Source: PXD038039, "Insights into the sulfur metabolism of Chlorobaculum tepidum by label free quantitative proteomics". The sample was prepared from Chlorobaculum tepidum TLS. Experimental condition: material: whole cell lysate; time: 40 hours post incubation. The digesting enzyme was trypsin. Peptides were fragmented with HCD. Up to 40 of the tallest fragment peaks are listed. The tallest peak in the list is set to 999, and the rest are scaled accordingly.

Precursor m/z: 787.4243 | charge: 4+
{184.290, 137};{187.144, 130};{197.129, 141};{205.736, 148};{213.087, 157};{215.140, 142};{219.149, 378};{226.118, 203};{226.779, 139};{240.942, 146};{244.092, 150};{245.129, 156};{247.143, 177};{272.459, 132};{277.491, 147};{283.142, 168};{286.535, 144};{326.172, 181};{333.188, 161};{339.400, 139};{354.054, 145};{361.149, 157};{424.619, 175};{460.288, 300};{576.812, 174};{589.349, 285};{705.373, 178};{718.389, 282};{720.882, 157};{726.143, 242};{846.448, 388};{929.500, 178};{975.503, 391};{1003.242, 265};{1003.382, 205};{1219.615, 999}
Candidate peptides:
* VFPGAGIDKLGSFHFIKLPFEGAEIMVAR (good, 90%)
Elemental formula: C149H228N36O37S | Calculated monoisotopic mass: 3145.6787 Da | Error: -3.4 ppm | Matched intensity: 49% | Bonds covered: 7 of 28 | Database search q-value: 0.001 | Protein: Aminomethyltransferase (gcvT, Q8KBJ9)
Fragment matches: 1219.615: y11 | 975.503: y9 | 846.448: y8 | 219.149: a2 | 589.349: y5 | 718.389: y6 | 226.118: PGA internal | 929.500: y16^2+ | 705.373: b14-NH3^2+ | 247.143: b2 | 283.142: PGAG internal | 245.129: FP internal